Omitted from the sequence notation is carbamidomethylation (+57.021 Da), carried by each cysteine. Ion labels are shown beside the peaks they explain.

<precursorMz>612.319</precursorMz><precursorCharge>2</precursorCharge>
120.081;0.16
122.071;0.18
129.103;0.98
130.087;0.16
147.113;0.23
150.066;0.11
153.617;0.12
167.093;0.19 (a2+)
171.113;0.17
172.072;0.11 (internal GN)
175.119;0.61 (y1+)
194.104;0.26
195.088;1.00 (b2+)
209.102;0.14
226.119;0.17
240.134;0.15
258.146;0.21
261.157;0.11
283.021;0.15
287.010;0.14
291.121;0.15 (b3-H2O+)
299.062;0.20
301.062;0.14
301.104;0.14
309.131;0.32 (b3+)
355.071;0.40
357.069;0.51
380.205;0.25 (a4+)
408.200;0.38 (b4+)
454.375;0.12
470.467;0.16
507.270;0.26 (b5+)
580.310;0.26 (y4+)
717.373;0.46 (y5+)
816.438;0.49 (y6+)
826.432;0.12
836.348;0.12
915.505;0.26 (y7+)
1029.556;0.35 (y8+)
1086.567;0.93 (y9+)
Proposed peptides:
1. HGNVVHLYER (confident, 99%)
Elemental formula: C54H82N18O15 | Calculated monoisotopic mass: 1222.6207 Da | Backbone bonds with an ion: 7 of 9 | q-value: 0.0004 | Measured neutral mass: 1222.623 Da

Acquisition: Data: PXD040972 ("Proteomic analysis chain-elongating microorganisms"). Recorded for this sample: organism: Clostridium kluyveri-dominated enrichment culture; material: cell pellet; medium: mineral medium. The proteins underwent trypsin digestion. The spectra come from Q Exactive, and fragmentation was by HCD.